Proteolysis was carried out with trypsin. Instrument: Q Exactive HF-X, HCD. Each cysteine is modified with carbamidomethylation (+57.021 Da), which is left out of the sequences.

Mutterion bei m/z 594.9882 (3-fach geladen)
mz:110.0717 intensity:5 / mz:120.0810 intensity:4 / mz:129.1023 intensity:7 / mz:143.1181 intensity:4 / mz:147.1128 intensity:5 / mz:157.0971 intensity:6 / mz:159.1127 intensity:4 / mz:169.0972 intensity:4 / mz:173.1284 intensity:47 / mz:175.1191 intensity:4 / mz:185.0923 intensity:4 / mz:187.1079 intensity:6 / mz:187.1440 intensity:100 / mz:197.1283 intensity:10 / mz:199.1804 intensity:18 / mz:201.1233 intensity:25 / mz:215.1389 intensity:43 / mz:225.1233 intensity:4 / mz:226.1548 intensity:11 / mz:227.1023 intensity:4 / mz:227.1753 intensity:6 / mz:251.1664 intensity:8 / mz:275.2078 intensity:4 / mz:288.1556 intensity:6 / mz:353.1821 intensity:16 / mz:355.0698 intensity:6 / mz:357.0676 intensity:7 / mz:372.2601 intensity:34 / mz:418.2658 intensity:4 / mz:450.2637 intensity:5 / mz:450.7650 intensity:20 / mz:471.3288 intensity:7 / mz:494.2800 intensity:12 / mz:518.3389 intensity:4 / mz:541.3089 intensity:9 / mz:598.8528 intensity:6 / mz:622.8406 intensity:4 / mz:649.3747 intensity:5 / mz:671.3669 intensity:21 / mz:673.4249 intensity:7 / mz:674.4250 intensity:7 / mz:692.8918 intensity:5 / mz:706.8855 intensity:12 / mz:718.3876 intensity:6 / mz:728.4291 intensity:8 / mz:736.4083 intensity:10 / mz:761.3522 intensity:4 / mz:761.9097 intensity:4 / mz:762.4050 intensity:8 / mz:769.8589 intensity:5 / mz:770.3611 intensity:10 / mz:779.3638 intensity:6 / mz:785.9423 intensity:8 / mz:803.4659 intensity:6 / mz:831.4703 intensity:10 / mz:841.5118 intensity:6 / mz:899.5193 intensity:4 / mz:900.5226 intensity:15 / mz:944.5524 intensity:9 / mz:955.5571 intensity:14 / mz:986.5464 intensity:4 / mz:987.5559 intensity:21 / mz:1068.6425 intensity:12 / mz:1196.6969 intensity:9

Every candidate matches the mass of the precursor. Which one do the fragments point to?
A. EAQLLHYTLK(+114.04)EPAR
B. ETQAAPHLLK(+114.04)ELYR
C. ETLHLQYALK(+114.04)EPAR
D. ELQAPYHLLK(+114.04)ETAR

D. Matches among the b and y ions: 2 for A, 1 for B, 1 for C and 8 for D.

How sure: very strong, 99%
Marked peaks:
215.1389 a2
671.3669 y10^2+
353.1821 b3-H2O
706.8855 y11^2+
831.4703 y6
541.3089 y8^2+
944.5524 y7
762.4050 y12-NH3^2+
718.3876 y5
110.0717 imm(H)
175.1191 y1
622.8406 y9^2+
225.1233 b2-H2O
761.9097 y12-H2O^2+
Looks chimeric with: TIVSSTGALNLQEVPKK (3+), giving y1 147.1128, y2 275.2078, y3 372.2601, y4 471.3288, y6 728.4291, y7 841.5118, y8 955.5571, y9 1068.6425, y11 1196.6969